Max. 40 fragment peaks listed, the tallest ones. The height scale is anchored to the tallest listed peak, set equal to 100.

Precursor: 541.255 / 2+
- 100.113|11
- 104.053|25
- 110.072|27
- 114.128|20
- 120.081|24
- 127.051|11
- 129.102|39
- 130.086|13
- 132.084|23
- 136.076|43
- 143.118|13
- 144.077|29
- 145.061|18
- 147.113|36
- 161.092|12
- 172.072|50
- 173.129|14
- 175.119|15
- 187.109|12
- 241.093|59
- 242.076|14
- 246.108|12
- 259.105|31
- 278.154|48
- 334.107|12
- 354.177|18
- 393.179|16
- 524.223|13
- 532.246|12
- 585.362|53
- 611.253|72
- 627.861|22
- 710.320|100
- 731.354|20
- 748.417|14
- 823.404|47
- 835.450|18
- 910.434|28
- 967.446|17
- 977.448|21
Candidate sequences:
  NGSIVSMN[Deamidated]MK | 99%
Chemical formula: C43H76N12O16S2
Calculated mass: 1080.4944 Da
Matched intensity: 67%
From protein: Potassium voltage-gated channel subfamily B member 1 (Kcnb1, Q03717)
Protein positions: 442-451
Organism: Mus musculus
Precursor neutral mass: 1080.495 Da
Residues whose order the peaks leave open: none
Ions assigned:
- 100.113|11 n/a
- 104.053|25 imm M
- 110.072|27 n/a
- 114.128|20 n/a
- 120.081|24 n/a
- 127.051|11 int GS-H2O
- 129.102|39 y1-H2O
- 130.086|13 y1-NH3
- 132.084|23 n/a
- 136.076|43 n/a
- 143.118|13 n/a
- 144.077|29 a2
- 145.061|18 int GS
- 147.113|36 y1
- 161.092|12 n/a
- 172.072|50 b2
- 173.129|14 n/a
- 175.119|15 n/a
- 187.109|12 int VS
- 241.093|59 b3-H2O
- 242.076|14 b3-NH3
- 246.108|12 n/a
- 259.105|31 b3
- 278.154|48 y2
- 334.107|12 int SMN[Deamidated]
- 354.177|18 b4-H2O
- 393.179|16 y3
- 524.223|13 y4
- 532.246|12 prec-H2O^2
- 585.362|53 n/a
- 611.253|72 y5
- 627.861|22 n/a
- 710.320|100 y6
- 731.354|20 n/a
- 748.417|14 n/a
- 823.404|47 y7
- 835.450|18 n/a
- 910.434|28 y8
- 967.446|17 y9
- 977.448|21 n/a

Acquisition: Sample from Mus musculus. Experimental condition: material: brain. Digestion of the proteins employed trypsin. Instrument: Q Exactive.